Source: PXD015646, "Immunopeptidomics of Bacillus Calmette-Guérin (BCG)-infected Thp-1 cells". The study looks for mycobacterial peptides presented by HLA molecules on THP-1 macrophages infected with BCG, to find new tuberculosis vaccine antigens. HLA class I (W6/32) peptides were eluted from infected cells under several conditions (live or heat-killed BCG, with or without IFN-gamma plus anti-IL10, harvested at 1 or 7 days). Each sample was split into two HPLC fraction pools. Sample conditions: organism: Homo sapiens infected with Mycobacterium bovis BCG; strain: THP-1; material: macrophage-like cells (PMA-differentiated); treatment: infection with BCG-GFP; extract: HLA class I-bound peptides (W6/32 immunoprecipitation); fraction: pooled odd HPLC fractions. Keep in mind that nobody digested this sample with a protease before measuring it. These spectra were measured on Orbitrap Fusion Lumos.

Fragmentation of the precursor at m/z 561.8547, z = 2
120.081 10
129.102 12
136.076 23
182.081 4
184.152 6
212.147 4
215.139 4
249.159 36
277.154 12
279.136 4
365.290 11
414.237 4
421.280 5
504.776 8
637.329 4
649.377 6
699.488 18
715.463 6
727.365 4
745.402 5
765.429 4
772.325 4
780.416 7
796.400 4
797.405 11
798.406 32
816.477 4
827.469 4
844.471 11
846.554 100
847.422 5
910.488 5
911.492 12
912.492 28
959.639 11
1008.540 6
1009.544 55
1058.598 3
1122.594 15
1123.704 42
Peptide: YIFGKRIIL [confident]
Bond coverage: 3 of 8
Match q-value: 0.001
Protein match: Arachidonate 5-lipoxygenase-activating protein (ALOX5AP, P20292)
Position in protein: 112-120
Stretches of unproven order: G4-L9
Interpreted peaks: y(7) = 846.554; a(2) = 249.159; imm(Y) = 136.076; y(6) = 699.488; b(2) = 277.154; y(8) = 959.639; imm(F) = 120.081